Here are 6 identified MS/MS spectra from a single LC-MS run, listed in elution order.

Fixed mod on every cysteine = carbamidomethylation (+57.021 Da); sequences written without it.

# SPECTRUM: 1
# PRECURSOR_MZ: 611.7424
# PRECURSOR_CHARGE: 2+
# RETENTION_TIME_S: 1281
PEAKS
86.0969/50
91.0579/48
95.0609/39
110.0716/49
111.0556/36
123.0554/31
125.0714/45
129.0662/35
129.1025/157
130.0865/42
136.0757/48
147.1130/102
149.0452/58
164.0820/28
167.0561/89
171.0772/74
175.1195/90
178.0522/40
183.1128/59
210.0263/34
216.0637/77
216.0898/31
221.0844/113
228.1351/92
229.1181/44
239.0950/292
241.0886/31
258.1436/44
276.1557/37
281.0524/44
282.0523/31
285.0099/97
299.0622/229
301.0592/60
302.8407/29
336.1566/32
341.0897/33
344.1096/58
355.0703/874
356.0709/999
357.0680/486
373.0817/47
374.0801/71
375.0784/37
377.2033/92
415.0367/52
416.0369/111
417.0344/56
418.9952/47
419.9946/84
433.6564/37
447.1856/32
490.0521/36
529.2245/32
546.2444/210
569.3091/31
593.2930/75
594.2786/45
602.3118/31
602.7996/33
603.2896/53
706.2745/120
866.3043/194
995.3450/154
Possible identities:
1. GAVECCPNCR (99%)
Marked peaks:
b2-H2O: 111.0556
b2: 129.0662
y1: 175.1195
b3: 228.1351
y6²⁺: 433.6564
y4-NH3: 529.2245
y4: 546.2444
y5: 706.2745
y6: 866.3043
y7: 995.3450

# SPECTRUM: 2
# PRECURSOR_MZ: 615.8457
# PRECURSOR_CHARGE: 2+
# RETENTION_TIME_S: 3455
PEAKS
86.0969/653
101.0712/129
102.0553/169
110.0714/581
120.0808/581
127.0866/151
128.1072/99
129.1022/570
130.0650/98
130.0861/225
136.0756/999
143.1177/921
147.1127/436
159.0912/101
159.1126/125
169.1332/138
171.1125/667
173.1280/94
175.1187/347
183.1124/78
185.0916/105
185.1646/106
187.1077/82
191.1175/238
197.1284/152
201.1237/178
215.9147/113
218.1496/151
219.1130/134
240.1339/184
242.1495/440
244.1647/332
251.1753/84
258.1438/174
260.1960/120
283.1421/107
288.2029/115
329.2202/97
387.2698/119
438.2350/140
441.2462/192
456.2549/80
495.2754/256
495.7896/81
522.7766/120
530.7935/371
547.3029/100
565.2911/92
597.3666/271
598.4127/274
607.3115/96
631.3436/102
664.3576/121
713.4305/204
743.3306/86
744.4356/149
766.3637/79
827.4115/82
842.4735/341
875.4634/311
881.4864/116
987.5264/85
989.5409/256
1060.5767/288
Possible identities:
1. GIAFEDVRVPK (99%)
Marked peaks:
imm(L/I): 86.0969
imm(E): 102.0553
imm(F): 120.0808
y1-H2O: 129.1022
y1-NH3: 130.0861
a2: 143.1177
y1: 147.1127
int VP-CO: 169.1332
b2: 171.1125
int AF-CO: 191.1175
int VP: 197.1284
int AF: 219.1130
b3: 242.1495
y2: 244.1647
y8²⁺: 495.2754
y9²⁺: 530.7935
y6: 713.4305
y7: 842.4735
b9: 987.5264
y8: 989.5409
y9: 1060.5767

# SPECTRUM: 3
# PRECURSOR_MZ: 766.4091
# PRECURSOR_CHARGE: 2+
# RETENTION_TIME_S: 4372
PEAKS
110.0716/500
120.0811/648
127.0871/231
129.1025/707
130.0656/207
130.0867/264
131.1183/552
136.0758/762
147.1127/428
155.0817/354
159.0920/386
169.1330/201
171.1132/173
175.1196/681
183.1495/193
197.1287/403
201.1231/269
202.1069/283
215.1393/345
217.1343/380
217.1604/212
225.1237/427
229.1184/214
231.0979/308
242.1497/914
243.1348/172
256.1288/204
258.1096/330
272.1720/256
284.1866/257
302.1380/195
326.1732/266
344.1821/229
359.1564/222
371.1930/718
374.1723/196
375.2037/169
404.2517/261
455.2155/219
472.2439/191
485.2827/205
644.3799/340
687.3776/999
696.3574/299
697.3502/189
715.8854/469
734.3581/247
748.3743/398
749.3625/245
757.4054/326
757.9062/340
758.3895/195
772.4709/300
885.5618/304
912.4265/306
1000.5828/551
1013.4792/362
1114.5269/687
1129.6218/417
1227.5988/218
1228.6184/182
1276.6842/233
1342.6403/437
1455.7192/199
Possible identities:
1. TGPFEDLKENLIR (99%)
Marked peaks:
imm(F): 120.0811
y1: 175.1196
b3: 256.1288
int PFE: 374.1723
y5: 644.3799
y11²⁺: 687.3776
y12²⁺: 715.8854
p-H2O²⁺: 757.4054
p-NH3²⁺: 757.9062
y6: 772.4709
y7: 885.5618
y8: 1000.5828
b10-NH3: 1114.5269
y9: 1129.6218
b11-NH3: 1227.5988
y10: 1276.6842

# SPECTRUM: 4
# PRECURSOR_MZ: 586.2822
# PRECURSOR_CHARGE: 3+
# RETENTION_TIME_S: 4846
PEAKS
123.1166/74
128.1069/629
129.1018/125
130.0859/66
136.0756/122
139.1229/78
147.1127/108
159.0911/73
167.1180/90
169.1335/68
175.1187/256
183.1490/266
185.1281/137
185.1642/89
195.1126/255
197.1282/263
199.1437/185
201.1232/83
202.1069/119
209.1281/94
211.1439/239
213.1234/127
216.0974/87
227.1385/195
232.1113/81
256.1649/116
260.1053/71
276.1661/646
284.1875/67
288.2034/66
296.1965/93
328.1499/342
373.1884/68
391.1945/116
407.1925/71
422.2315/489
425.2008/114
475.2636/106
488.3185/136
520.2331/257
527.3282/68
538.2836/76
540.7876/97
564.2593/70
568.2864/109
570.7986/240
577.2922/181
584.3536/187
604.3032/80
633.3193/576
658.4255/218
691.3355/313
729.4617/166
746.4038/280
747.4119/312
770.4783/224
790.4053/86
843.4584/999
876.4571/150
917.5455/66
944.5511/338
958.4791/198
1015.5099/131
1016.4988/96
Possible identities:
1. WQYVDQFVSESGGVR (90%)
Marked peaks:
imm(Y): 136.0756
imm(W): 159.0911
y1: 175.1187
y5: 475.2636
y6: 604.3032
y7: 691.3355
y8: 790.4053

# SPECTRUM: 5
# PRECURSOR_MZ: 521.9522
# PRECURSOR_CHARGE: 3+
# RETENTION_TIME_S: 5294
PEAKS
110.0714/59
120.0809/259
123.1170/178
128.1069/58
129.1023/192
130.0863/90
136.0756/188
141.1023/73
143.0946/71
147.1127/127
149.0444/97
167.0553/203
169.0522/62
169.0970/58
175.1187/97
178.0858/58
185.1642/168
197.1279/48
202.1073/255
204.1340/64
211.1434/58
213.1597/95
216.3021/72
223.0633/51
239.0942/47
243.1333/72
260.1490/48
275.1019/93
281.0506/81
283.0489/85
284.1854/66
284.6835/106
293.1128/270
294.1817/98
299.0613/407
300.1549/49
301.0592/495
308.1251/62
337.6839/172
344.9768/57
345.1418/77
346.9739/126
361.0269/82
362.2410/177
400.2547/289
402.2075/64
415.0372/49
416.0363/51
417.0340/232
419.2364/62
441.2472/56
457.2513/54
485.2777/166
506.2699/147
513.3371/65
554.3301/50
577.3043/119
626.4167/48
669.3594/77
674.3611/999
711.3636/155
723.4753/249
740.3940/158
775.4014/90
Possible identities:
1. GALKDPEIADLFFK (90%)
Marked peaks:
imm(F): 120.0809
y1-H2O: 129.1023
y1-NH3: 130.0863
y1: 147.1127
y2: 294.1817
y3: 441.2472
b5: 485.2777
y4: 554.3301
y5: 669.3594
b7: 711.3636
y6: 740.3940

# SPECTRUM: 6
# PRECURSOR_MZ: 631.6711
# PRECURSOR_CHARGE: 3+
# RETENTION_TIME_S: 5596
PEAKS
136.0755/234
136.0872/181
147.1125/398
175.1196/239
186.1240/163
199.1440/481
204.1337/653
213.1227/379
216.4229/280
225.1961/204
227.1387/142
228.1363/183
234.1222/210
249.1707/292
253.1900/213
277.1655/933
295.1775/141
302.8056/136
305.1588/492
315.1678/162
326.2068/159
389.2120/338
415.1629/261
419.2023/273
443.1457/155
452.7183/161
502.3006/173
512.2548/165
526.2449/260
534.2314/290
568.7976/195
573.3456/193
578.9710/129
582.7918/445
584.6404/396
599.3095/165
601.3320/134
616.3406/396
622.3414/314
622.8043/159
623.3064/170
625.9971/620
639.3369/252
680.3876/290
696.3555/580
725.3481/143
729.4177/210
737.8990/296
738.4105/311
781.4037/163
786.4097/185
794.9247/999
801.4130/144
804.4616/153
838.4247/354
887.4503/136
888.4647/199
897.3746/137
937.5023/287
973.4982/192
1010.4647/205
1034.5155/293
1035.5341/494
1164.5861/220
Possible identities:
1. NIHFVNPAGDLVNLNQK (85%)
Marked peaks:
y1: 147.1125
b2: 228.1363
y3: 389.2120
y4: 502.3006
b4: 512.2548
y5-NH3: 599.3095
y5: 616.3406
p-NH3³⁺: 625.9971
b12²⁺: 639.3369
b13²⁺: 696.3555
b15-NH3²⁺: 801.4130

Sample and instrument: Sample species: Mus musculus. The sample: strain: C57BL/6; material: jejunum enterocytes. Digestion was done with trypsin. The experiment used HCD for fragmentation.